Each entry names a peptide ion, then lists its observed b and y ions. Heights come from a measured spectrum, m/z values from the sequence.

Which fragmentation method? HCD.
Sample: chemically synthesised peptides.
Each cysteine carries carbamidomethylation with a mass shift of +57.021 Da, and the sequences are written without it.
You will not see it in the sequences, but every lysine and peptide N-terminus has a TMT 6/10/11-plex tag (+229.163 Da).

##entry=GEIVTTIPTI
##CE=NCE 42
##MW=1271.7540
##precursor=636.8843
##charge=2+
No.	Ion m/z	rel. int.	Ion
1	132.102	5	y1
2	233.150	48	y2
3	287.192	4	b1
4	330.202	49	y3
5	416.234	59	b2
6	529.318	100	b3
7	628.387	67	b4
8	729.434	49	b5
9	830.482	32	b6

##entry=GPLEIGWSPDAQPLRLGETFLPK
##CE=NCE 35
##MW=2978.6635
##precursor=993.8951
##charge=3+
No.	Ion m/z	rel. int.	Ion
1	287.192	19	b1
2	376.276	16	y1
3	384.244	3	b2
4	473.328	89	y2
5	497.328	14	b3
6	586.413	14	y3
7	626.371	63	b4
8	645.393	2	y9++
9	733.481	6	y4
10	739.455	26	b5
11	750.461	16	y11++
12	796.477	19	b6
13	814.490	3	y12++
14	834.529	10	y5
15	850.009	100	y13++
16	907.522	4	y14++
17	924.004	6	b15++
18	956.049	14	y15++
19	963.571	3	y6
20	980.546	3	b16++
21	982.556	22	b7
22	999.565	12	y16++
23	1009.057	3	b17++
24	1020.593	9	y7
25	1069.588	26	b8
26	1073.578	10	b18++
27	1092.604	9	y17++
28	1121.115	36	y18++
29	1124.102	7	b19++
30	1133.677	8	y8
31	1177.657	19	y19++
32	1197.636	16	b20++
33	1242.178	8	y20++
34	1254.178	23	b21++
35	1281.668	44	b10
36	1347.247	7	y22++
37	1352.705	4	b11
38	1480.763	10	b12
39	1499.915	5	y11
40	1699.010	3	y13

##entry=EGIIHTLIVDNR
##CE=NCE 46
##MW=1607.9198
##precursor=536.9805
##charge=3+
No.	Ion m/z	rel. int.	Ion
1	175.119	21	y1
2	289.162	73	y2
3	359.213	16	b1
4	390.234	8	b5++
5	404.189	4	y3
6	416.234	71	b2
7	440.758	4	b6++
8	503.257	6	y4
9	529.318	100	b3
10	616.341	8	y5
11	642.402	51	b4
12	729.425	8	y6
13	830.473	7	y7

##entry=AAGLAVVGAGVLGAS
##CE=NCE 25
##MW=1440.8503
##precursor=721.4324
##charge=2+
No.	Ion m/z	rel. int.	Ion
1	177.087	5	y2
2	234.108	5	y3
3	347.193	41	y4
4	503.282	9	y6
5	542.350	5	b4
6	613.387	18	b5
7	631.341	14	y8
8	712.456	100	b6
9	730.409	9	y9
10	811.524	68	b7
11	868.545	18	b8
12	939.582	27	b9
13	996.604	45	b10
14	1095.672	50	b11
15	1208.756	9	b12

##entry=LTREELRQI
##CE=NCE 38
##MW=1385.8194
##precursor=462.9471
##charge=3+
No.	Ion m/z	rel. int.	Ion
1	132.102	17	y1
2	260.160	3	y2
3	300.705	22	b3++
4	343.254	39	b1
5	365.226	14	b4++
6	416.262	53	y3
7	429.748	100	b5++
8	444.302	28	b2
9	486.290	42	b6++
10	522.793	22	y8++
11	529.346	42	y4
12	564.340	36	b7++
13	658.388	19	y5
14	787.431	19	y6

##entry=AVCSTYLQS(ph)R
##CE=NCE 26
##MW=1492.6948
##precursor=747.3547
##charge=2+
No.	Ion m/z	rel. int.	Ion
1	175.119	69	y1
2	301.207	100	b1
3	342.117	8	y2
4	400.276	75	b2
5	560.306	32	b3
6	647.338	19	b4
7	748.386	71	b5
8	911.449	90	b6
9	1024.533	73	b7
10	1152.592	17	b8